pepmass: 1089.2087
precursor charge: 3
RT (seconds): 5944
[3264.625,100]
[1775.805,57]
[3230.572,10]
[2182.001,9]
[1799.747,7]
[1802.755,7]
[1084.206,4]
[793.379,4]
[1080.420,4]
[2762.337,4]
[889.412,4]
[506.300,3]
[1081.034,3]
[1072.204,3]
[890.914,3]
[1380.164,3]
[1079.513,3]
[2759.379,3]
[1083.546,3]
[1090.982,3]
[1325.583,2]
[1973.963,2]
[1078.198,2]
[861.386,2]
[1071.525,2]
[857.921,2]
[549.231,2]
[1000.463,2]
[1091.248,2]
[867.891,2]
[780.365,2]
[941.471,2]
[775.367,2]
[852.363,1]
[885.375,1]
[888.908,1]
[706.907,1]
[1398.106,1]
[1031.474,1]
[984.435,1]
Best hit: VLKQVHPDTGISSKAM[+15.9949]GIM[+15.9949]NSFVNDIFER
Confidence: 60%
Peak labels:
- y6-18, 775.367
- y6, 793.379
- precursor-17(3+), 1083.546
- y15, 1775.805

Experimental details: The sample derives from Homo sapiens. Recorded for this sample: material: esophageal biopsy. Proteolysis: trypsin. These spectra were measured on timsTOF Pro 2.